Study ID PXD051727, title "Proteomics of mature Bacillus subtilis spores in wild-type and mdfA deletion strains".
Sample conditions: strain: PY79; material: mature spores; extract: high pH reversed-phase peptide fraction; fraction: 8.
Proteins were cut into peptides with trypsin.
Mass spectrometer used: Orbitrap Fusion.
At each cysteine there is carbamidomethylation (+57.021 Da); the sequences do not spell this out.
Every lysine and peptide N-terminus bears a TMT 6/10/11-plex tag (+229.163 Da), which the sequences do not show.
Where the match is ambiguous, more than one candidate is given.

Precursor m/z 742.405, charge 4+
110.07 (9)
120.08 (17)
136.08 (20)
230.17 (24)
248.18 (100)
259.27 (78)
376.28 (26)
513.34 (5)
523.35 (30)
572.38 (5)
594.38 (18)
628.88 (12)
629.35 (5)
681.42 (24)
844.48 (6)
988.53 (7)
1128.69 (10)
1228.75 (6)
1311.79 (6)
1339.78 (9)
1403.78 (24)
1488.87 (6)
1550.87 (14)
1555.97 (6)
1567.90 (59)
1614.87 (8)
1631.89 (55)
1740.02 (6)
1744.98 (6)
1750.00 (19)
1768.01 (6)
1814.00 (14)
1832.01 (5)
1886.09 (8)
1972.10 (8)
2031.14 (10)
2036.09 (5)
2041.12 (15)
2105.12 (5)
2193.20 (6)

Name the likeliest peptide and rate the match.
RRPTGALFQM(ox)IDLSFGSYSAFK
Confidence: high, 99%

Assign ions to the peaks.
120.08 [imm. F], 136.08 [imm. Y], 230.17 [cleaved tag], 376.28 [y1], 523.35 [y2], 594.38 [y3], 628.88 [b9 2+], 681.42 [y4], 844.48 [y5], 988.53 [y7], 1128.69 [b8], 1339.78 [b10-CH4SO], 1403.78 [b10], 1567.90 [b12-CH4SO], 1614.87 [b12-NH3], 1631.89 [b12], 1744.98 [b13], 1768.01 [b14-CH4SO], 1814.00 [b14-H2O], 1832.01 [b14], 1972.10 [b16-CH4SO], 2036.09 [b16], 2105.12 [b17-H2O]

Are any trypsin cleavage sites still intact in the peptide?
The peptide has 1, after R1.

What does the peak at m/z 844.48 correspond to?
The ion y5 accounts for m/z 844.48: the last 5 residues (YSAFK), charge 1+.